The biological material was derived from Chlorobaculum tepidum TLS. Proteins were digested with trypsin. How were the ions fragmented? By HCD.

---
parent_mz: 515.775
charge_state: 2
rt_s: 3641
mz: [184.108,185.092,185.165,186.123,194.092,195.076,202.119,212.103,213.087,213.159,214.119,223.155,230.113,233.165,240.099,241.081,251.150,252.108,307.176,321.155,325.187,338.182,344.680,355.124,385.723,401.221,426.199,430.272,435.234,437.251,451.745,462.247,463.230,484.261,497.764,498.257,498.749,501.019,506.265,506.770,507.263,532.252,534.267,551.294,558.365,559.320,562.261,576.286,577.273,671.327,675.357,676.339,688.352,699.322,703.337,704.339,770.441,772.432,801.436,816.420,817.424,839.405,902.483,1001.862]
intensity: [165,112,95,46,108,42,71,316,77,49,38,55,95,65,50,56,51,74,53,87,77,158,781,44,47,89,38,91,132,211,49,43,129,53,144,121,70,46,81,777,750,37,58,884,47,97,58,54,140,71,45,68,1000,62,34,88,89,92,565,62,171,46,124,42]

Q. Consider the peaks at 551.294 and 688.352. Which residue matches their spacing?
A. For a gap of 137.058, the match is histidine (H), with residue mass 137.059.

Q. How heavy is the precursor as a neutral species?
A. 1029.535 Da, the result of (m/z minus 1.00728) times 2.

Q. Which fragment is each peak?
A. {"338.182": "y2", "437.251": "y3", "551.294": "y4", "688.352": "y5", "344.680": "y5++", "801.436": "y6", "401.221": "y6++", "902.483": "y7", "451.745": "y7++", "230.113": "b2", "321.155": "y2-NH3", "534.267": "y4-NH3", "671.327": "y5-NH3", "212.103": "b2-H2O", "213.087": "b2-NH3", "325.187": "b3-H2O", "462.247": "b4-H2O", "463.230": "b4-NH3", "576.286": "b5-H2O", "577.273": "b5-NH3", "675.357": "b6-H2O", "676.339": "b6-NH3", "839.405": "b7-NH3", "202.119": "a2", "506.770": "p-H2O++", "507.263": "p-NH3++", "186.123": "int(NV-CO)", "214.119": "int(NV)", "223.155": "int(IH-CO)", "251.150": "int(IH)", "252.108": "int(HN)"}

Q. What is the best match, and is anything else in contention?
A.
1) QTIHNVYR: 0.99

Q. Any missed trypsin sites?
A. Zero.

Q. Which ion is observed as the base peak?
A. mz=688.352; ion=y5; description=the last 5 residues (HNVYR), charge 1+

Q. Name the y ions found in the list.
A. y2, y3, y4, y5, y6 and y7.